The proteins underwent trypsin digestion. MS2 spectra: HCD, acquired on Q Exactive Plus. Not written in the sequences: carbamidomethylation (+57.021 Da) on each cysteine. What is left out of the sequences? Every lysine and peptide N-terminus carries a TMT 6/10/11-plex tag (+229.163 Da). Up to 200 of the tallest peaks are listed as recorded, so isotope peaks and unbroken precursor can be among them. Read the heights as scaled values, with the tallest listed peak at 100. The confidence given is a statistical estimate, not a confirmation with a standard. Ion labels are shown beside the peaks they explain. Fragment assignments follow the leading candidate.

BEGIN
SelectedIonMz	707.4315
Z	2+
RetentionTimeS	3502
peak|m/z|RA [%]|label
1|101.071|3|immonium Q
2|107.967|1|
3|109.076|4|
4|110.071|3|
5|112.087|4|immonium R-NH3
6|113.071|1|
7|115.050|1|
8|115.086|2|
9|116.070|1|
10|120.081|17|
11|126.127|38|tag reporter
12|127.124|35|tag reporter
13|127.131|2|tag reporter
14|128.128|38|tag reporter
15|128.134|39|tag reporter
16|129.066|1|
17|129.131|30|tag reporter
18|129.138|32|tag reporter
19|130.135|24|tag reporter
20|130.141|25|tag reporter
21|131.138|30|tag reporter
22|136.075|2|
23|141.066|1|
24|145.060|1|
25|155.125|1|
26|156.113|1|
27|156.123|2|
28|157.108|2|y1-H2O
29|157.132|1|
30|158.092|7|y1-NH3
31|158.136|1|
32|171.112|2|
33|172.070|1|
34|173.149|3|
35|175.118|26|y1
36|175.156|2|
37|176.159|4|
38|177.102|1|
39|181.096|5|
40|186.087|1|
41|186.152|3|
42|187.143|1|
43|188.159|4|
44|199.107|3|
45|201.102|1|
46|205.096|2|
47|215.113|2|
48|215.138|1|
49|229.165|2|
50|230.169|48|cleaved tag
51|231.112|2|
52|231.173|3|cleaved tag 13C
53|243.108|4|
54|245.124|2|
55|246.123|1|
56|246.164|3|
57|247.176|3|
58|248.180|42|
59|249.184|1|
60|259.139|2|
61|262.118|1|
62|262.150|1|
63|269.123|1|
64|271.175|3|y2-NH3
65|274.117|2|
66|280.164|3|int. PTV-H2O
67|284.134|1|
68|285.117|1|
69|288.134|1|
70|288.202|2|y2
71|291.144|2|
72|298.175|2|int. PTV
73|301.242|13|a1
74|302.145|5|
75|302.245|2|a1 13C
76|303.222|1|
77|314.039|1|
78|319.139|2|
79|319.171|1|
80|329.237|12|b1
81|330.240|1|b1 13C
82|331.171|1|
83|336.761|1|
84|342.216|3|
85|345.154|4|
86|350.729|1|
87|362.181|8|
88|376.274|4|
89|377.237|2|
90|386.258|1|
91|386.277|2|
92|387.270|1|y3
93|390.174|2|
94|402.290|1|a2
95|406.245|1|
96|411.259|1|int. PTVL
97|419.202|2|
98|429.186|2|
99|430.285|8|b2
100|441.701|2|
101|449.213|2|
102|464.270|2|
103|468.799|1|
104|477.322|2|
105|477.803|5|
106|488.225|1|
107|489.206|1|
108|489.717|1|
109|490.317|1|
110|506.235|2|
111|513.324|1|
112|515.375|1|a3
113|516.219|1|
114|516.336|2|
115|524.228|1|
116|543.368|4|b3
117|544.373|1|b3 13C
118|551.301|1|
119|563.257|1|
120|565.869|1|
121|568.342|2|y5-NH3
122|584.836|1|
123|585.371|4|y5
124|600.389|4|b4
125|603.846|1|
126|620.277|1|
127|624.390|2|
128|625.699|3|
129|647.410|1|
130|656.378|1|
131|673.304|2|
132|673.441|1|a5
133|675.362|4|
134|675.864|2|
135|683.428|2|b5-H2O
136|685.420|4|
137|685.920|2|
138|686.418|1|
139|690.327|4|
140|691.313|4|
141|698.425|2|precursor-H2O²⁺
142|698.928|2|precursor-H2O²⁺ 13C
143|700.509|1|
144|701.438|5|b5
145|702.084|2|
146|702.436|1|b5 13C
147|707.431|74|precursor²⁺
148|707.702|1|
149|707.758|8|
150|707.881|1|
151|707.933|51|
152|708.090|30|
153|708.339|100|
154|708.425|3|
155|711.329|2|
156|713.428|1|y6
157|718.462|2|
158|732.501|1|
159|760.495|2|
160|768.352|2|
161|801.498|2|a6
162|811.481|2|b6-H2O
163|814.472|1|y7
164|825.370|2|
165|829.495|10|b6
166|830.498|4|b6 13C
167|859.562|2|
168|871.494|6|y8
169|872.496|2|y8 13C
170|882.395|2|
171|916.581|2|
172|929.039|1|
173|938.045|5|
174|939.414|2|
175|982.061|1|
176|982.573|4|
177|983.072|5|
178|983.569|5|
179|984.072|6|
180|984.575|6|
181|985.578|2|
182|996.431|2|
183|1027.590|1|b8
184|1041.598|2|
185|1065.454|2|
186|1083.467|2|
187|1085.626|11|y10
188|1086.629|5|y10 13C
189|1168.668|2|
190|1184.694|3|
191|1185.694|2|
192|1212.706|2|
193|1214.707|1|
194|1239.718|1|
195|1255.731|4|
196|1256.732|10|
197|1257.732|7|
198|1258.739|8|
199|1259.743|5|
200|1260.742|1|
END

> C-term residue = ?
Arginine (R)

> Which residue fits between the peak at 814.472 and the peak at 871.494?
The spacing comes out at 57.022. That corresponds to glycine (G), residue mass 57.021.

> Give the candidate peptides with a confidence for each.
VTLGTQPTVLR (very strong, 99%)

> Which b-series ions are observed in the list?
b1, b2, b3, b4, b5, b6 and b8.

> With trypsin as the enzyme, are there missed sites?
None.